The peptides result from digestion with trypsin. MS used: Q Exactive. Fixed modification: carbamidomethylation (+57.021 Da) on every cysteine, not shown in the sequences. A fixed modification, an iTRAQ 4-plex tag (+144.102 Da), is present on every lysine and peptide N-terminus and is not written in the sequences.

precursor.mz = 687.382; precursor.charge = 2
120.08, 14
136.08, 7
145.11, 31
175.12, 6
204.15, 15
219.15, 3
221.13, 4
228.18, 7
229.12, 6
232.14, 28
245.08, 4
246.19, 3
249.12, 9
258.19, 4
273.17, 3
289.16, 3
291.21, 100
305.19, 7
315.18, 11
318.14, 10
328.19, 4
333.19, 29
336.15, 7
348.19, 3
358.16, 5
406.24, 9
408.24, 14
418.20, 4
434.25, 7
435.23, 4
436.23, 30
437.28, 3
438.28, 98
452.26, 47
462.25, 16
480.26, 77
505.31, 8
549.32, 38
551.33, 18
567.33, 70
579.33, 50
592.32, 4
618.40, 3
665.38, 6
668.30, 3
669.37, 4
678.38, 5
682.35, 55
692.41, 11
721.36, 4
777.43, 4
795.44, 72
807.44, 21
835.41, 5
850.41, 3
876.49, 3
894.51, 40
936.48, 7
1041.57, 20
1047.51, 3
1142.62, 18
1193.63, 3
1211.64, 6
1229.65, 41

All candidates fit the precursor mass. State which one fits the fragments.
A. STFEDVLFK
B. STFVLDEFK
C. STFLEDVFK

Option B: STFVLDEFK. The number of matched b and y ions is 9 for A, 15 for B and 9 for C.

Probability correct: 99%
Explained peaks: F immonium 120.08, tag ion 145.11, a1 204.15, internal-TF-CO 221.13, internal-LD 229.12, b1 232.14, internal-DE 245.08, internal-TF 249.12, y1 291.21, a2 305.19, b2-H2O 315.18, internal-VLD 328.19, b2 333.19, internal-TFV 348.19, internal-LDE 358.16, y2 438.28, a3 452.26, b3-H2O 462.25, b3 480.26, y3-H2O 549.32, a4 551.33, y3 567.33, b4 579.33, prec-H2O²⁺ 678.38, y4 682.35, b5 692.41, y5-H2O 777.43, y5 795.44, b6 807.44, y6-H2O 876.49, y6 894.51, b7 936.48, y7 1041.57, y8 1142.62